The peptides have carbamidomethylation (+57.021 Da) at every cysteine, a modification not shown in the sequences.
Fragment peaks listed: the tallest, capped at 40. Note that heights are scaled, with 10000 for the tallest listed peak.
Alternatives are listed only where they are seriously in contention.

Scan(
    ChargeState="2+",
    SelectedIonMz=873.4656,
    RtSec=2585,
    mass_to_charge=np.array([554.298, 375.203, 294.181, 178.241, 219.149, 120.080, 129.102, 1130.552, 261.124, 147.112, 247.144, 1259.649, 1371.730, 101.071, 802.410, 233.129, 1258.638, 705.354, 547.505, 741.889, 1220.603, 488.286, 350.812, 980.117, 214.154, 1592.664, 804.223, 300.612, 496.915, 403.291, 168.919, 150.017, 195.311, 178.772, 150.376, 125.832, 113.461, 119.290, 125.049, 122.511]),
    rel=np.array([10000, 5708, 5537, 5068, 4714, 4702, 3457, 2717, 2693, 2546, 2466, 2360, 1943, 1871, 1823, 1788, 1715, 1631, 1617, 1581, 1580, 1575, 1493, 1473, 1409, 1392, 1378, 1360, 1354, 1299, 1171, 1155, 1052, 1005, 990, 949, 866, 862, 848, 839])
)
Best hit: FVQLKDNVTFPYFK (0.99)
Backbone bonds with an ion: 8 of 13; Neutral mass: 1744.917 Da
Ions assigned:
- y1 +K, 147.11
- y2 +F, 294.18
- y4 +PY, 554.30
- y6 +TF, 802.41
- y9 +DNV, 1130.55
- y10 +K, 1258.64
- y11 +L, 1371.73
- b2 +FV, 247.14
- b3 +Q, 375.20
- b4 +L, 488.29
- y1-H2O, 129.10
- y12-NH3^2, 741.89
- a2, 219.15
- internal-PY-CO, 233.13
- internal-PY, 261.12
- imm. Q, 101.07
- imm. F, 120.08
- y10 13C, 1259.65

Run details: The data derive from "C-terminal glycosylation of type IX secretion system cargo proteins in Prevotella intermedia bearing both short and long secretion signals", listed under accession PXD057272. Source organism: Prevotella intermedia ATCC 25611 = DSM 20706. The sample: strain: ATCC 25611; medium: brain-heart infusion and tryptic soy broth with hemin, vitamin K and cysteine; time: 24 h growth. Digestion protease: trypsin. Note that the instrument was Orbitrap Fusion Lumos.